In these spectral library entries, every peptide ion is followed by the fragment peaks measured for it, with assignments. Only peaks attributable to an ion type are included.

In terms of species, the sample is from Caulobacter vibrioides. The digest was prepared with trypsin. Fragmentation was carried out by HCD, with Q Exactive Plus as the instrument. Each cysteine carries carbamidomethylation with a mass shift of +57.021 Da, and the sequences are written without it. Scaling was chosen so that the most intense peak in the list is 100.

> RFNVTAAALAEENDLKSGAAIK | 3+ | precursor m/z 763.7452
173.091,4 internal TA
185.128,7 internal AL
201.087,11 internal AE
242.185,4 y2-H2O
260.197,14 y2
287.135,10 internal SGAA
300.664,6 b5-H2O++
331.232,6 y3
336.184,16 b6-H2O++
345.188,7 b6++
380.708,28 b7++
394.252,5 y8++
416.227,36 b8++
459.295,8 y5
472.769,19 b9++
508.288,10 b10++
508.788,12 y10++
517.285,5 b4
528.315,16 y6-H2O
546.324,25 y6
564.299,4 b11-NH3++
573.315,7 y11++
618.336,8 b5
637.833,8 y12++
673.350,8 y13++
674.426,13 y7
689.373,26 b6
760.408,39 b7
787.501,12 y8
803.450,10 a8
831.446,100 b8
902.535,10 y9
916.539,11 a9
944.533,38 b9
1015.574,24 b10
1016.575,25 y10
1127.587,4 b11-NH3
1128.573,7 y11-NH3
1144.605,15 b11
1145.614,28 y11
1257.622,5 y12-NH3
1273.646,7 b12
1274.656,20 y12
1328.659,5 y13-NH3
1345.685,17 y13
1458.763,5 y14
1502.725,14 b14
1615.805,11 b15
Probability correct: 99%

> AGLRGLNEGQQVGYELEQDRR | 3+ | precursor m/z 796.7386
166.114,100 y2++
171.113,4 internal GL
175.119,34 y1
287.656,14 y4++
331.220,21 y2
408.720,15 y6++
557.273,5 y4-NH3
574.297,7 y4
682.395,4 b7
686.321,4 y5-NH3
703.336,31 y5
789.388,17 y13++
791.064,26 precursor-NH3+++
811.442,8 b8
910.929,5 y15++
995.985,15 y17++
1029.498,4 b19++
1148.536,7 y9-NH3
1572.756,5 b15
2057.975,24 b19
Probability correct: 99%

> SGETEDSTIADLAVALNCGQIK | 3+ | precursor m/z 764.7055
129.102,13 y1-H2O
130.086,17 y1-NH3
143.118,22 internal AV-CO
145.061,19 b2
147.113,32 y1
157.133,19 internal IA-CO
171.113,20 internal AV
185.128,15 internal IA
186.088,8 internal GQ
187.071,15 internal GE
201.124,10 internal DL-CO
213.088,6 internal ET-H2O
228.134,6 internal LN
229.118,7 internal DL
231.097,12 internal ET
242.149,6 internal QI
260.197,19 y2
274.103,23 b3
275.080,15 internal NC
300.155,21 internal IAD
346.119,24 internal CGQ
357.141,11 b4-H2O
375.150,12 b4
388.253,6 y3
445.276,27 y4
459.200,8 internal ALNC
460.159,16 internal NCGQ
486.182,10 b5-H2O
504.192,13 b5
605.308,34 y5
619.221,15 b6
702.327,12 y6-NH3
706.253,8 b7
719.349,80 y6
789.287,21 b8-H2O
807.301,17 b8
832.433,85 y7
886.444,10 y8-NH3
902.376,21 b9-H2O
903.474,100 y8
920.379,15 b9
1002.540,50 y9
1073.578,27 y10
1088.443,13 b11-H2O
1106.448,63 b11
1219.523,8 b12
1272.552,8 b13-H2O
1290.581,9 b13
Probability correct: 99%